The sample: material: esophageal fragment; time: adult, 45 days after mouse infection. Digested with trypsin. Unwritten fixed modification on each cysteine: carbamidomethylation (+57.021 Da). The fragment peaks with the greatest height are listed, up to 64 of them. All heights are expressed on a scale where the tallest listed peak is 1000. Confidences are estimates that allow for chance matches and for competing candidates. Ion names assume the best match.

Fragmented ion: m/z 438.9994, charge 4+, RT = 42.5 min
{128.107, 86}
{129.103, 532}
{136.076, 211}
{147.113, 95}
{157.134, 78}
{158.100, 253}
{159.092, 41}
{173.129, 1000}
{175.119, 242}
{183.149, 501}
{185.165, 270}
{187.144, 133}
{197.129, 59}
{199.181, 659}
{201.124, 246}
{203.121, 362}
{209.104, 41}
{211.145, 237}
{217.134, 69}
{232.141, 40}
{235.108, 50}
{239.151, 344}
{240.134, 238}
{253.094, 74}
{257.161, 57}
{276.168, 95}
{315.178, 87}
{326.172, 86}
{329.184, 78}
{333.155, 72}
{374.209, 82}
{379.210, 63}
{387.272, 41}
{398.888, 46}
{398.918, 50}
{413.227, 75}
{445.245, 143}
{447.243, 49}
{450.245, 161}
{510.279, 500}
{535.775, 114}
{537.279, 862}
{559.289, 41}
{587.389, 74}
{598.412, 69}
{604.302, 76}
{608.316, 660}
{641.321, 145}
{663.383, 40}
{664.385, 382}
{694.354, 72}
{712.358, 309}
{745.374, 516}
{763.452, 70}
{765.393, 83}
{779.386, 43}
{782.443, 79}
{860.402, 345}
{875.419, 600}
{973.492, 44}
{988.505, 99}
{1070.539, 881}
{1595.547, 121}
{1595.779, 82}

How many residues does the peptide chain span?
Number of residues: 16.

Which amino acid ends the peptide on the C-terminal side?
Residue: arginine (R).

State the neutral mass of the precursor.
Neutral mass: 1751.968 Da; formula: (m/z − 1.00728) × 4.

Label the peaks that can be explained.
y1 = 175.119 | y2 = 232.141 | y3 = 379.210 | y4 = 450.245 | y5 = 537.279 | y6 = 608.316 | y7 = 745.374 | y8 = 860.402 | y9 = 973.492 | y10 = 1070.539 | y10²⁺ = 535.775 | a2 = 199.181 | internal PID = 326.172 | internal SIQ = 329.184

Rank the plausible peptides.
{"LISIQKPIDHASAFGR": 0.99}

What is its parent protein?
Glyoxalase domain-containing protein 4 (A0A3Q0KBH1), residues 183 to 198.

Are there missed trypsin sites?
No missed cleavages.

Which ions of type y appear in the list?
y1, y2, y3, y4, y5, y6, y7, y8, y9 and y10.

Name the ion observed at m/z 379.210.
It is y3 at m/z 379.210: the last 3 residues (FGR), charge 1+.